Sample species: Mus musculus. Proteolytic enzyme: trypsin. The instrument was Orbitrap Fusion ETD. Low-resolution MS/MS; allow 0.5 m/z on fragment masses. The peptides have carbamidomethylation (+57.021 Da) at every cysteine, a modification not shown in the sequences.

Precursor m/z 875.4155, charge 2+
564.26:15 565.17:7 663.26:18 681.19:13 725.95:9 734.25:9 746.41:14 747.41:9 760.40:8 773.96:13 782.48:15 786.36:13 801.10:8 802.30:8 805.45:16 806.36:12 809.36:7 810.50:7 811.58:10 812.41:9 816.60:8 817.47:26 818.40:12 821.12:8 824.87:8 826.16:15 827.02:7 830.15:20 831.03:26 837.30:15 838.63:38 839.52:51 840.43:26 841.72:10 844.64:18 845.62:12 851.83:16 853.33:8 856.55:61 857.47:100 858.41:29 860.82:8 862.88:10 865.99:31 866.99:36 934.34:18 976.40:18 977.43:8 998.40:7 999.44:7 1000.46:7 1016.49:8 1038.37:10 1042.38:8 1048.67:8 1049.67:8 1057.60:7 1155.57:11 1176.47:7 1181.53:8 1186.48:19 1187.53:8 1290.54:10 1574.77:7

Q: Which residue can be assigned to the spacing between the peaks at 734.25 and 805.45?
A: Observed 71.20, residue mass 71.04, matched to alanine (A).

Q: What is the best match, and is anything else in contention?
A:
1. VSLCNNKEAAVCQEK (very strong)

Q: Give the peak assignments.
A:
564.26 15 y4
565.17 7 y4 13C
663.26 18 y5
681.19 13 none
725.95 9 y12^2+
734.25 9 y6
746.41 14 none
747.41 9 none
760.40 8 none
773.96 13 none
782.48 15 y13^2+
786.36 13 none
801.10 8 none
802.30 8 none
805.45 16 y7
806.36 12 none
809.36 7 none
810.50 7 none
811.58 10 none
812.41 9 none
816.60 8 none
817.47 26 none
818.40 12 none
821.12 8 none
824.87 8 none
826.16 15 y14^2+
827.02 7 none
830.15 20 none
831.03 26 none
837.30 15 none
838.63 38 none
839.52 51 none
840.43 26 none
841.72 10 none
844.64 18 none
845.62 12 none
851.83 16 none
853.33 8 none
856.55 61 none
857.47 100 none
858.41 29 none
860.82 8 none
862.88 10 none
865.99 31 p-H2O^2+
866.99 36 none
934.34 18 y8
976.40 18 none
977.43 8 none
998.40 7 b9-H2O
999.44 7 b9-NH3
1000.46 7 none
1016.49 8 b9
1038.37 10 none
1042.38 8 none
1048.67 8 none
1049.67 8 none
1057.60 7 none
1155.57 11 none
1176.47 7 y10
1181.53 8 none
1186.48 19 b11
1187.53 8 b11 13C
1290.54 10 y11
1574.77 7 none